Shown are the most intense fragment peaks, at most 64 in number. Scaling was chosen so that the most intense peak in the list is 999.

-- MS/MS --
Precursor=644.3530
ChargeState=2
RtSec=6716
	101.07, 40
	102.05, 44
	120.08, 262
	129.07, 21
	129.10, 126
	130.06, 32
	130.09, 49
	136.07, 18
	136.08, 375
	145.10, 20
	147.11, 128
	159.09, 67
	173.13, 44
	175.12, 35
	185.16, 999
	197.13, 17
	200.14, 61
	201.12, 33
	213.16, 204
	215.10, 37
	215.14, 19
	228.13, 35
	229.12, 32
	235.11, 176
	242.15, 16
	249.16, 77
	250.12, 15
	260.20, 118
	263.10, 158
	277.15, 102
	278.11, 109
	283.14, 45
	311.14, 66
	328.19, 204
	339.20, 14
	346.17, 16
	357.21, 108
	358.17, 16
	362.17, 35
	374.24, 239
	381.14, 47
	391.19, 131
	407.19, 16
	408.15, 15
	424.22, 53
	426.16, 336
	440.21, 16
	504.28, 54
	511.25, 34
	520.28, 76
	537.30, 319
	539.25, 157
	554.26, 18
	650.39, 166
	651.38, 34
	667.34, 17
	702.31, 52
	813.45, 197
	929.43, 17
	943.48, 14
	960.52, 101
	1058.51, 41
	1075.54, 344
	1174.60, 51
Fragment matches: a2 185.16, imm. Y 136.08, y8 1075.54, internal DFY 426.16, y4 537.30, imm. F 120.08, y3 374.24, b2 213.16, b3 328.19, y6 813.45, internal DF-CO 235.11, y5 650.39, internal DF 263.10, internal DFYL 539.25, internal LYN 391.19, y1 147.11, y1-H2O 129.10, y2 260.20, internal YN 278.11, y3-NH3 357.21, internal YL 277.15, y7 960.52, internal YL-CO 249.16, y4-NH3 520.28, internal FY 311.14, internal NL-CO 200.14, internal LYNL 504.28, internal FYL 424.22, y9 1174.60, y1-NH3 130.09, internal FY-CO 283.14, internal VD 215.10, internal VDF 362.17, internal NL 228.13, internal YLYN 554.26, internal YLY 440.21, internal YN-CO 250.12, y7-NH3 943.48
First choice: LVDFYLYNLK
How sure: 0.99
Molecular formula: C64H94N12O16
Monoisotopic mass: 1286.6911 Da
Precursor mass error: +0.3 ppm
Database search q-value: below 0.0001

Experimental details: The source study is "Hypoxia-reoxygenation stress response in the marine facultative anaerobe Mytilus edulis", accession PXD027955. The sample analysed here came from Mytilus edulis. Proteins were cut into peptides with trypsin. Tandem mass spectra were obtained on Q Exactive.